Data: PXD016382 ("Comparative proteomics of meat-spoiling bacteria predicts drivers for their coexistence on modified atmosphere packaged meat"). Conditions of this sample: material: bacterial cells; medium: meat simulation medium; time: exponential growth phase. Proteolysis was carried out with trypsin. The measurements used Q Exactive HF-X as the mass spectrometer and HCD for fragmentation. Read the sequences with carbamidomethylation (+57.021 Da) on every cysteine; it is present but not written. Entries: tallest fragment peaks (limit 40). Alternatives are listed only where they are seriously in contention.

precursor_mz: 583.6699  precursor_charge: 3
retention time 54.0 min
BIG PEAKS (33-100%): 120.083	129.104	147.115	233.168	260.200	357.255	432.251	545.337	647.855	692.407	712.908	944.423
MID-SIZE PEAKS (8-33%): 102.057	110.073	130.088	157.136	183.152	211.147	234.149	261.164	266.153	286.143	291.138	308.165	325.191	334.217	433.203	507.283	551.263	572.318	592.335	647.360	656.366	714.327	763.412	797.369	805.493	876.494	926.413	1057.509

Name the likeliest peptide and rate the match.
1) NPIIQGIHLEGPFVSK, firm

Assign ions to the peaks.
y1 at 147.115, y2 at 234.149, y7 at 763.412, y8 at 876.494, y9++ at 507.283, y11++ at 592.335, y12++ at 656.366, y13++ at 712.908, b3 at 325.191, y1-H2O at 129.104, y1-NH3 at 130.088, y12-H2O++ at 647.360, y12-NH3++ at 647.855, b3-NH3 at 308.165, imm(E) at 102.057, imm(H) at 110.073, imm(F) at 120.083
Further peaks fit a co-eluting peptide: ALNHDYTELFIGDIK [z=3] - y2 at 260.200, y4 at 432.251, y5 at 545.337, b5 at 551.263, y6 at 692.407, b6 at 714.327, y7 at 805.493, b8 at 944.423, b9 at 1057.509